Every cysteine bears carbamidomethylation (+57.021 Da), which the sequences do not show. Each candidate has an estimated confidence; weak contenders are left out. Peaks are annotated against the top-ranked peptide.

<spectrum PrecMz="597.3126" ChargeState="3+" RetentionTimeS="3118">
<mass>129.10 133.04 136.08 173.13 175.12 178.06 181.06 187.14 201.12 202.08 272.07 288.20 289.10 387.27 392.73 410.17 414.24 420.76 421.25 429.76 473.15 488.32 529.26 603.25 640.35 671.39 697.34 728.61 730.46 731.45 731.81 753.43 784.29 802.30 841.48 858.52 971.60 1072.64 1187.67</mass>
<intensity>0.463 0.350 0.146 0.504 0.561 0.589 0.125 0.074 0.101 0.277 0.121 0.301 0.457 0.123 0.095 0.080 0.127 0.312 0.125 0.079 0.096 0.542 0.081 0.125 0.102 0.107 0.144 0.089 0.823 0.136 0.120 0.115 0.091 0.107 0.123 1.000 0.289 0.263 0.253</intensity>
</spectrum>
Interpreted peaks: 175.12 = y1, 288.20 = y2, 387.27 = y3, 488.32 = y4, 730.46 = y5, 858.52 = y6, 429.76 = y6^2+, 971.60 = y7, 1072.64 = y8, 1187.67 = y9, 289.10 = b2, 841.48 = y6-NH3, 420.76 = y6-H2O^2+, 421.25 = y6-NH3^2+, 272.07 = b2-NH3, 473.15 = b4-NH3, 802.30 = b7-NH3, 133.04 = a1, 173.13 = int(TV-CO), 201.12 = int(TV), 202.08 = int(SN)
Likeliest peptide: CQSNLDTLQK[+114.0429]TVLR
Chance of being right: 0.99
Modifications: a diglycine remnant of ubiquitin on K10
Formula: C73H128N24O26S
Precursor mass error: +0.4 ppm
From protein: General transcription and DNA repair factor IIH helicase subunit XPD (Ercc2, O08811)
Position in protein: 259-272
Species: Mus musculus
Observed mass: 1788.916 Da

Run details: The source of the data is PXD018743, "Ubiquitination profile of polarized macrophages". The sample is from Mus musculus. Experimental condition: material: macrophages; treatment: lipopolysaccharide; extract: K-ε-GG ubiquitin remnant peptide enrichment. Proteolytic enzyme: trypsin. The mass spectrometer used was Q Exactive, with HCD as the fragmentation method.